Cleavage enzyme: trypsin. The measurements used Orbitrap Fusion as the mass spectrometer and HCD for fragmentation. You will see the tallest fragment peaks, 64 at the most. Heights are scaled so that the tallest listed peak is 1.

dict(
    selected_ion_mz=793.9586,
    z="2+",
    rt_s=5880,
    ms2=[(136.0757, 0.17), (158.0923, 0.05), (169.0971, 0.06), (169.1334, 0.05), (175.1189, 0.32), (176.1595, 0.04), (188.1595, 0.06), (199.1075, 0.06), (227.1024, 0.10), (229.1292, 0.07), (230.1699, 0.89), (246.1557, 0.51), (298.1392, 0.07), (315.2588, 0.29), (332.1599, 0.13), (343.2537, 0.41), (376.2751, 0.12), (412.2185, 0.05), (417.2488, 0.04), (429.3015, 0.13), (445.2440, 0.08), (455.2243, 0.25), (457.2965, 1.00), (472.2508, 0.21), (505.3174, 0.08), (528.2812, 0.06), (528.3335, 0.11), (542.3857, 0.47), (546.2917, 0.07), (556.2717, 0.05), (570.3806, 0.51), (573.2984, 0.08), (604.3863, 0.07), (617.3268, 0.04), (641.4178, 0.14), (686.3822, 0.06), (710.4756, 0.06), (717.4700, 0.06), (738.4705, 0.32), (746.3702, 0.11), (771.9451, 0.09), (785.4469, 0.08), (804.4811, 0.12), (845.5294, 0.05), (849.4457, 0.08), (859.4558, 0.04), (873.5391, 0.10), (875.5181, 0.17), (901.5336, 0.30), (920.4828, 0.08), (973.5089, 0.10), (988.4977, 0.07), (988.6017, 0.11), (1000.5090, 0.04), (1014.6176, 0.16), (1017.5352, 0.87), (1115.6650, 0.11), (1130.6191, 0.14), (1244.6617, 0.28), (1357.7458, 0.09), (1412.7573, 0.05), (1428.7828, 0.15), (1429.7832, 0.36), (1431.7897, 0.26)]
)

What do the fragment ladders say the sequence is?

The uncharged mass of the precursor at m/z 793.9586 (2+) is 1585.903 Da.

Stepping through the y ions from the C-terminus, beginning from water plus a proton (19.018):
y1 175.1189: +156.1011 = R
y2 246.1557: +71.0368 = A
y4 472.2508: +226.0951 = a gap, perhaps E + P
y5 573.2984: +101.0476 = T
y6 686.3822: +113.0838 = L/I
y7 849.4457: +163.0635 = Y
y8 920.4828: +71.0371 = A
y9 1017.5352: +97.0524 = P
y10 1130.6191: +113.0839 = L/I
y11 1244.6617: +114.0426 = N
Delta (MH+ - last y): 342.25 = L/I with the terminal +229.16

From a start of one proton (1.007), the b ions read from the N-terminal end:
b1 343.2537: +342.2464 = L/I with the terminal +229.16
b2 457.2965: +114.0428 = N
b3 570.3806: +113.0841 = L/I
b5 738.4705: +168.0899 = a gap, perhaps A + P
b6 901.5336: +163.0631 = Y
b7 1014.6176: +113.0840 = L/I
b8 1115.6650: +101.0474 = T

The steps fix (tmt)-LNLPAYLT(226.0951 Da)AR, where a mass stands for residues that they leave open. Mass does not tell L from I, so L stands for either.

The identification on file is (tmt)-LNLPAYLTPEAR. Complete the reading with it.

226.0951 = PE (calculated 226.095)
Whole peptide: calculated 1585.903 Da, measured 1585.903.

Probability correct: 0.99
Marked peaks: 457.2965 (b2); 230.1699 (intact tag); 1017.5352 (y9); 570.3806 (b3); 246.1557 (y2); 542.3857 (a3); 343.2537 (b1); 738.4705 (b5); 175.1189 (y1); 901.5336 (b6); 315.2588 (a1); 1244.6617 (y11); 455.2243 (y4-17); 472.2508 (y4); 136.0757 (imm(Y)); 1014.6176 (b7); 1130.6191 (y10); 332.1599 (internal-PAY); 429.3015 (a2); 1115.6650 (b8); 873.5391 (a6); 227.1024 (internal-PE); 573.2984 (y5); 849.4457 (y7); 920.4828 (y8); 785.4469 (precursor-17(2+)); 445.2440 (internal-LPAY); 229.1292 (y2-17); 298.1392 (internal-PEA); 546.2917 (internal-PAYLT); 686.3822 (y6); 199.1075 (internal-TP); 169.0971 (internal-PA); 710.4756 (a5); 158.0923 (y1-17); 556.2717 (y5-17); 1000.5090 (y9-17)
Likely co-fragmented peptide: (tmt)-VAQIYALPGSHGIQLVEK(tmt) [z=3] - 376.2751 (y1); 505.3174 (y2); 528.3335 (b3); 604.3863 (y3); 641.4178 (b4); 717.4700 (y4); 804.4811 (b5); 845.5294 (y5); 875.5181 (b6); 988.6017 (b7)